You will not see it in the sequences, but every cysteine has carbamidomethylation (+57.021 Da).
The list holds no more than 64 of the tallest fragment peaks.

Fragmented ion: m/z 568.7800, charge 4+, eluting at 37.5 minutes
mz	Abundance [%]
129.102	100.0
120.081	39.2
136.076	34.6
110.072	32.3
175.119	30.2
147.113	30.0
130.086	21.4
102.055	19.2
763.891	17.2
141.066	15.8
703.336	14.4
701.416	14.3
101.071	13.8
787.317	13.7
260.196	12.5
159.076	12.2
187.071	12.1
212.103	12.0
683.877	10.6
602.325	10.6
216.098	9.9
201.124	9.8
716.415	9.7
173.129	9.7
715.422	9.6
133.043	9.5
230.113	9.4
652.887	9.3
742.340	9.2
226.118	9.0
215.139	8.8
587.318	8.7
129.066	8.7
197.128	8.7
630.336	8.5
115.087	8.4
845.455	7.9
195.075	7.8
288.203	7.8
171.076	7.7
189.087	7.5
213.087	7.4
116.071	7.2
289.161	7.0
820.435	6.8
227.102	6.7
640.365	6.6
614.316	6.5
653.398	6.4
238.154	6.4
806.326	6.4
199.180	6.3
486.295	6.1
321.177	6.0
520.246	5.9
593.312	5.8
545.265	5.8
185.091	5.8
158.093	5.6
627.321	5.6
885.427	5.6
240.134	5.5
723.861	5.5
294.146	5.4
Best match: ADTSQEICSPRLPISASHSSK as its M+1 isotope, favoured, 80%; alternatively ADTSQ(deam)EICSPRLPISASHSSK, outside chance, 10%
Deamidation and a 13C precursor both add about 1 Da.
Species: Homo sapiens | Neutral mass: 2271.091 Da (M+1 peak)
Identified fragments (top candidate):
ion	m/z
immonium Q	101.071
immonium E	102.055
immonium H	110.072
y(1)-H2O	129.102
y(1)-NH3	130.086
immonium C(cam)	133.043
y(1)	147.113
a(2)	159.076
b(2)	187.071
y(3)	321.177
y(5)	545.265
y(12)++	640.365
y(13)++	683.877
y(7)	703.336
y(14)++	763.891
y(15)++	820.435

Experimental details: The specimen is from Homo sapiens. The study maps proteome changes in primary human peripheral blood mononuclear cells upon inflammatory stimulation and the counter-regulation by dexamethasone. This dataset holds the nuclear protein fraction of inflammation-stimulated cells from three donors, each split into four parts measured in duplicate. Experimental condition: material: peripheral blood mononuclear cells; treatment: inflammatory stimulation; extract: nuclear proteins; method: Q Exactive LC-MS/MS. Protease used: trypsin. For these spectra the fragmentation method was HCD.